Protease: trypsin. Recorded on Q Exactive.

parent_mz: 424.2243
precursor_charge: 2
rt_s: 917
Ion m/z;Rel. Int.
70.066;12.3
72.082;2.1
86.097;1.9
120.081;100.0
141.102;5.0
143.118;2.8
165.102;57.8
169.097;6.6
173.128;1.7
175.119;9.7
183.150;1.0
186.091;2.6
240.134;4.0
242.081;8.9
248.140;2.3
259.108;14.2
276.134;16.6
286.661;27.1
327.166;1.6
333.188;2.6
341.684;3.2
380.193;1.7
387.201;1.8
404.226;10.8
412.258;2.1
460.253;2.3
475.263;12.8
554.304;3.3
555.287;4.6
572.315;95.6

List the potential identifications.
1. FQPAASAR: almost certain, 99%

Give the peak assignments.
175.119 y1, 333.188 y3, 404.226 y4, 475.263 y5, 572.315 y6, 286.661 y6(2+), 276.134 b2, 387.201 y4-NH3, 554.304 y6-H2O, 555.287 y6-NH3, 341.684 y7-H2O(2+), 259.108 b2-NH3, 248.140 a2, 141.102 int PA-CO, 169.097 int PA, 240.134 int PAA, 327.166 int PAAS, 70.066 imm P, 120.081 imm F